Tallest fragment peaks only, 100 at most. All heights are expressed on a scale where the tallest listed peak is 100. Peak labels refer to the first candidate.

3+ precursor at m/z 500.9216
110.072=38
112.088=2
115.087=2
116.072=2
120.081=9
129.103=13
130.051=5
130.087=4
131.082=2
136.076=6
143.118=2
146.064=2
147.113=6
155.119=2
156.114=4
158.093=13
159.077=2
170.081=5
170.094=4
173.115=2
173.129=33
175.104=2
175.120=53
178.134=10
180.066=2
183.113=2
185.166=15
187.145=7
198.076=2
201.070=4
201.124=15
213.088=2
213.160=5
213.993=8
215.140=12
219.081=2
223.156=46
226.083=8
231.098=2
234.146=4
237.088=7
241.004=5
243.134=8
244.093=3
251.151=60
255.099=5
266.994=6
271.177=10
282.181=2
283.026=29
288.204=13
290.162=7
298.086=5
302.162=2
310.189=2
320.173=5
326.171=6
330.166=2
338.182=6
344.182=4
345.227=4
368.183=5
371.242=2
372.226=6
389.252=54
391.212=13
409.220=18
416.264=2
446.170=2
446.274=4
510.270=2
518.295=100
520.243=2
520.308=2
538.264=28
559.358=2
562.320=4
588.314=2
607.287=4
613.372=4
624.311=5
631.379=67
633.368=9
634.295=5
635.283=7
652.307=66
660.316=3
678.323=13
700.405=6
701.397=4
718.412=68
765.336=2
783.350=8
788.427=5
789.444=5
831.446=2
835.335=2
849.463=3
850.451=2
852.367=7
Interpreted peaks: y1 at 175.120 | y2 at 288.204 | y3 at 389.252 | y4 at 518.295 | y5 at 631.379 | y6 at 718.412 | b2 at 251.151 | b3 at 338.182 | b4 at 409.220 | b5 at 538.264 | b6 at 652.307 | b7 at 783.350 | b11(2+) at 607.287 | y1-17 at 158.093 | y2-17 at 271.177 | y3-18 at 371.242 | y3-17 at 372.226 | y5-18 at 613.372 | y6-18 at 700.405 | y7-18 at 831.446 | b3-18 at 320.173 | b4-18 at 391.212 | b6-18 at 634.295 | b6-17 at 635.283 | b7-18 at 765.336 | b8-18 at 852.367 | a2 at 223.156 | a3 at 310.189 | a5 at 510.270 | a6 at 624.311 | internal SA-28 at 131.082 | internal SA at 159.077 | internal IS-28 at 173.129 | internal IS-18 at 183.113 | internal TL-28 at 187.145 | internal MS-18 at 201.070 | internal IS at 201.124 | internal ET-18 at 213.088 | internal TL at 215.140 | internal MS at 219.081 | internal EN-18 at 226.083 | internal ET at 231.098 | internal LE at 243.134 | internal EN at 244.093 | internal LET-18 at 326.171 | internal SLE at 330.166 | internal LET at 344.182 | internal AENM at 446.170 | H immonium at 110.072 | R-17 immonium at 112.088
Candidate: HISAENMSLETLR
Confidence: 99%
PTMs: none
Theoretical neutral mass: 1499.7402 Da
Explained intensity: 77%
Source protein: DNA repair protein XRCC4 (XRCC4, Q13426)
Precursor neutral mass: 1499.743 Da
Order not shown by the fragments: H1-I2

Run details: The sample originates from Homo sapiens. Ions fragmented via HCD.